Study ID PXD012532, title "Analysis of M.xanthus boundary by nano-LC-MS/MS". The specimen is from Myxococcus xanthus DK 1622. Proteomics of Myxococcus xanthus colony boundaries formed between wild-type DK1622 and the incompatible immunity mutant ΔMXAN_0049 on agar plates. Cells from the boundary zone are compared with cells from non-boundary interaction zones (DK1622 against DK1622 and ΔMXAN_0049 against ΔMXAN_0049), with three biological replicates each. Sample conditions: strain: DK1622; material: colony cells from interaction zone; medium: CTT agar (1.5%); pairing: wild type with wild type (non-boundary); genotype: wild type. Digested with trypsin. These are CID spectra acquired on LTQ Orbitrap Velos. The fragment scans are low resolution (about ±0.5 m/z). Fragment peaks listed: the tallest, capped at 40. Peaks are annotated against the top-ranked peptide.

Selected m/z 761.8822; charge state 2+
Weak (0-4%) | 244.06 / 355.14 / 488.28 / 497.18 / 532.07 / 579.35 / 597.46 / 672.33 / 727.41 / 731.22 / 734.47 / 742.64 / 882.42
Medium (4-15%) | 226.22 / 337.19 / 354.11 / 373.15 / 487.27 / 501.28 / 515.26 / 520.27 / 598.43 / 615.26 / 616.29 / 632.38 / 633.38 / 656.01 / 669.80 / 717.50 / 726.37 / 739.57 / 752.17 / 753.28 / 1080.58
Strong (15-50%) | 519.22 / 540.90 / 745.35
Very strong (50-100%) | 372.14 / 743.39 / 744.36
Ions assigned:
  487.27 y4
  519.22 b9^2+
  540.90 y9^2+
  598.43 y10^2+ or y5-18
  656.01 y11^2+
  752.17 b7-18
  882.42 y7
  1080.58 y9
Ranking:
1. LVDDPTEHELAQR, probability 0.99
Mods: none; Formula: C64H103N19O24; Explained intensity: 17%; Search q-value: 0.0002; Observed mass: 1521.750 Da; Order taken from the database: L1-V2, P5-T6, E7-E9, L10-R13